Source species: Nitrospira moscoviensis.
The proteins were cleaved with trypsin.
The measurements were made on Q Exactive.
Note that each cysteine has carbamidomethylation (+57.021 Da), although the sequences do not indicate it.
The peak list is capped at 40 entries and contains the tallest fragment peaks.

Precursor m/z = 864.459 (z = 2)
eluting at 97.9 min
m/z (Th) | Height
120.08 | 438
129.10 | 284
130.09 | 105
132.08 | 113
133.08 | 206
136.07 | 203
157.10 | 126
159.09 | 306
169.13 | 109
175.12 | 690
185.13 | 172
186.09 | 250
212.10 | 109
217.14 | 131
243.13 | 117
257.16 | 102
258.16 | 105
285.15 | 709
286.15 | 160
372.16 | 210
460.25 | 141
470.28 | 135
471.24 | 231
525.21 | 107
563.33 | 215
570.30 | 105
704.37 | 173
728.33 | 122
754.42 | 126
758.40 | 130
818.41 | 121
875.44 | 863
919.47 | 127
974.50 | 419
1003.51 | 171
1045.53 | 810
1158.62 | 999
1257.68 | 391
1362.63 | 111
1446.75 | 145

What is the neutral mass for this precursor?
1726.903 Da, the result of (m/z minus 1.00728) times 2.

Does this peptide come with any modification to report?
No, none to report.

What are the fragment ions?
175.12 = y1 +R | 460.25 = y4 +GLD | 704.37 = y6 +PF | 818.41 = y7 +N | 875.44 = y8 +G | 974.50 = y9 +V | 1045.53 = y10 +A | 1158.62 = y11 +L | 1257.68 = y12 +V | 157.10 = b2 +VG | 285.15 = b3 +Q | 471.24 = b4 +W | 570.30 = b5 +V | 754.42 = b7 +LA | 129.10 = a2 | 257.16 = a3 | 185.13 = internal-LA | 186.09 = internal-GQ | 212.10 = internal-NP | 258.16 = internal-WV-CO | 286.15 = internal-WV | 372.16 = internal-GQW | 470.28 = internal-WVLA | 120.08 = immonium F | 159.09 = immonium W

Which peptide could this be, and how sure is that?
VGQWVLAVGNPFGLDR, 99%